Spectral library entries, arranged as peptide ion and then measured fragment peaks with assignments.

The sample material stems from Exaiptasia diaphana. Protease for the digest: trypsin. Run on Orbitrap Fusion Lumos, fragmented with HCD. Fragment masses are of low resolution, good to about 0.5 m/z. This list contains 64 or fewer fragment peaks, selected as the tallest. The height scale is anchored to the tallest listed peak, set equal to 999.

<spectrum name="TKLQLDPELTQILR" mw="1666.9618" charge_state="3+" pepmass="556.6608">
<mz_array>120.1 129.2 130.1 136.1 147.1 173.1 175.1 183.1 199.2 201.1 213.2 227.2 228.1 229.2 230.2 242.2 243.2 288.2 321.2 342.2 401.3 428.4 440.2 443.3 446.3 456.2 471.3 473.3 485.3 486.3 494.5 511.3 512.4 513.5 522.3 523.3 528.4 529.4 530.4 538.3 539.3 548.5 560.4 585.4 630.5 631.5 635.4 636.4 656.4 663.6 699.4 700.4 702.4 720.1 721.1 743.5 744.5 748.6 777.6 785.4 821.4 856.5 872.5 925.6</mz_array>
<intensity_array>762 797 376 546 396 363 546 377 298 654 274 312 266 451 320 344 278 308 271 274 472 369 356 272 273 268 290 288 427 291 438 260 363 307 795 394 289 765 262 370 704 264 326 280 999 714 750 396 294 391 511 303 446 597 263 628 305 429 459 459 322 343 294 515</intensity_array>
<ann>"" "" "" "" "" "" "y1" "" "" "" "b2-NH3" "" "" "" "" "" "" "y2" "" "" "y3" "" "" "a4" "" "" "b4" "" "y8++" "" "" "" "" "" "" "" "" "y4" "y4 M+1" "" "" "" "" "" "y5" "" "" "" "" "y11++" "b6" "b6 M+1" "" "y12++" "" "y6" "y6 M+1" "" "" "" "" "" "y7" "b8"</ann>
</spectrum>
Conf.: 99%

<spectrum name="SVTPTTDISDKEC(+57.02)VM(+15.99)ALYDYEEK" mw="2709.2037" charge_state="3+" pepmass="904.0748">
<mz_array>129.2 130.2 136.1 147.2 159.2 171.1 187.2 199.2 201.2 218.2 240.2 243.2 244.1 245.1 258.2 274.1 276.2 288.2 331.3 402.2 415.3 427.3 478.4 501.2 528.3 546.3 568.3 572.3 573.3 574.3 643.4 683.3 684.5 687.4 730.4 802.5 828.5 842.5 846.4 847.4 848.3 895.8 948.7 949.5 952.5 959.4 978.6 979.5 1005.3 1030.5 1031.5 1050.5 1051.5 1081.9 1112.7 1113.6 1163.7 1164.6 1177.6 1180.7 1212.7 1249.6 1250.7 1251.7</mz_array>
<intensity_array>550 209 404 256 999 320 844 359 245 214 209 235 288 222 303 310 304 333 242 352 397 728 272 415 211 360 413 371 218 926 214 379 254 261 279 214 248 220 505 301 244 216 367 270 208 289 286 286 313 513 235 212 267 242 228 442 358 251 264 375 317 472 816 412</intensity_array>
<ann>"y1-H2O" "" "Imm-Y" "y1" "a2" "" "b2" "" "" "" "" "" "" "" "" "" "y2" "b3" "" "" "" "" "" "" "" "" "y4" "" "" "" "" "y5" "" "" "" "" "y6-H2O" "" "y6" "y6 M+1" "" "" "y15++" "" "" "y7" "" "" "y16++" "y8" "y8 M+1" "" "" "" "" "" "y19++" "" "y9" "" "" "" "" ""</ann>
</spectrum>
Conf.: 99%

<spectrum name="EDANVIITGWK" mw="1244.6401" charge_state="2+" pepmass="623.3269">
<mz_array>120.1 129.2 130.1 136.1 143.2 147.1 157.1 159.1 173.1 175.1 183.1 186.2 187.2 197.2 199.1 200.2 201.2 204.2 214.2 215.2 217.1 219.2 227.1 229.2 240.2 244.1 245.1 296.2 298.2 301.2 315.2 333.3 341.2 367.2 390.3 412.3 413.3 425.3 430.2 466.3 483.3 491.3 492.3 511.3 533.4 571.4 572.4 579.4 604.4 605.4 715.5 717.5 718.5 724.4 733.5 735.4 771.7 816.6 833.5 905.5 930.6 931.6 1018.6 1030.6</mz_array>
<intensity_array>666 990 422 425 341 380 303 388 259 368 270 449 730 203 311 219 517 206 213 367 330 265 333 238 226 241 389 197 253 300 270 201 227 325 351 278 238 199 223 281 212 586 307 398 216 365 205 250 776 353 200 999 481 211 217 428 209 355 406 416 298 317 301 324</intensity_array>
<ann>"" "y1-H2O" "" "" "" "y1" "" "Imm-W" "" "" "" "" "" "" "" "" "" "" "" "" "a2" "" "b2-H2O" "" "" "" "b2" "" "b3-H2O" "" "y2-H2O" "y2" "" "" "y3" "b4-H2O" "" "" "b4" "" "" "y4" "" "" "" "" "" "" "y5" "y5 M+1" "" "y6" "y6 M+1" "" "" "" "" "y7" "" "" "y8" "" "" ""</ann>
</spectrum>
Conf.: 99%

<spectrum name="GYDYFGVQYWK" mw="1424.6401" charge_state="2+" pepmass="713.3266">
<mz_array>120.1 129.2 130.1 136.1 143.2 147.1 159.1 175.2 185.1 187.1 193.2 199.2 201.1 215.2 217.1 221.1 227.2 228.1 229.1 233.2 243.2 244.2 251.2 279.1 283.2 285.2 288.2 298.2 333.2 336.2 356.2 357.2 460.3 471.2 472.2 483.3 496.3 525.6 581.0 582.2 595.2 624.4 628.4 695.4 703.4 723.4 778.5 780.5 781.5 785.2 831.6 834.6 904.5 905.5 927.5 928.6 1014.5 1015.6 1049.6 1050.6 1051.6 1090.7 1091.6 1205.6</mz_array>
<intensity_array>647 452 267 999 178 231 201 300 279 199 741 446 458 238 197 374 457 232 291 221 272 237 244 221 166 210 173 272 205 546 335 222 185 176 168 175 302 273 244 208 170 255 207 162 199 177 167 657 217 178 171 177 203 166 595 212 325 186 578 450 197 269 177 190</intensity_array>
<ann>"Imm-F" "y1-H2O" "" "Imm-Y" "" "y1" "Imm-W" "" "" "" "a2" "" "" "" "" "b2" "" "" "" "" "" "" "" "" "" "" "" "" "y2" "b3" "" "" "" "a4" "" "" "y3" "" "" "" "" "y4" "" "" "b6" "y5" "" "y6" "y6 M+1" "" "" "" "" "" "y7" "y7 M+1" "" "" "" "" "" "y8" "y8 M+1" "y9"</ann>
</spectrum>
Conf.: 99%